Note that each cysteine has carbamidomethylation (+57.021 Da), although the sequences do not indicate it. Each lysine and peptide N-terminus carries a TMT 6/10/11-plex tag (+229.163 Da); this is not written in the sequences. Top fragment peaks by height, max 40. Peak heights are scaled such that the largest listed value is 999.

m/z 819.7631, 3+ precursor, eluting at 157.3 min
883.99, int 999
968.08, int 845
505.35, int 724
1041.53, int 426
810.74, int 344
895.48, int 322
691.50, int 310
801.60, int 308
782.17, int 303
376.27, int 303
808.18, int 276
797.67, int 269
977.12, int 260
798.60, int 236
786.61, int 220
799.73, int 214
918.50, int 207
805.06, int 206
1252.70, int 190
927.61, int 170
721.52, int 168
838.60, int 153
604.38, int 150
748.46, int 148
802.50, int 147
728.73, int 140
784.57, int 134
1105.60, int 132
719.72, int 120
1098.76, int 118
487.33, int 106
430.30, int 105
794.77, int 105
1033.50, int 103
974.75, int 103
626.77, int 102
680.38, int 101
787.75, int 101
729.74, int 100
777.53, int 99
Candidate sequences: {"SIYQSSPLFGM[+15.9949]YFSVEK": "99%"}
Formula: C109[13C]8H175N21[15N]2O32S | Theoretical neutral mass: 2456.2703 Da | Mass error: -1.2 ppm | Share of listed intensity explained: 69% | Cleavages seen: 10 of 16 | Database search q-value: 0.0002 | Source protein: Mitochondrial amidoxime reducing component 2 (Mtarc2, Q922Q1) | Taxon: Mus musculus | Residues whose order the peaks leave open: S1-I2, Y3-Q4, P7-L8, G10-Y12
Interpreted peaks: {"376.27": "y1", "505.35": "y2", "604.38": "y3", "691.50": "y4", "838.60": "y5", "782.17": "y11²⁺", "430.30": "b2", "721.52": "b4", "895.48": "b6", "1105.60": "b8", "1252.70": "b9", "626.77": "b9²⁺", "810.74": "b12²⁺", "883.99": "b13²⁺", "927.61": "b14²⁺", "977.12": "b15²⁺", "1041.53": "b16²⁺", "487.33": "y2-H2O", "801.60": "b12-H2O²⁺", "918.50": "b14-H2O²⁺", "968.08": "b15-H2O²⁺"}

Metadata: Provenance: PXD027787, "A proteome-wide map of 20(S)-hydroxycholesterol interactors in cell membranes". The sample analysed here came from Mus musculus. The sample: strain: NIH3T3; material: cell lysate; extract: biotinylated 20(S)-hydroxycholesterol probe pulldown; method: TMT6plex labelling, real-time search. Digestion of the proteins employed trypsin. MS/MS fragmentation: CID. Expect fragment mass errors of up to 0.5 m/z.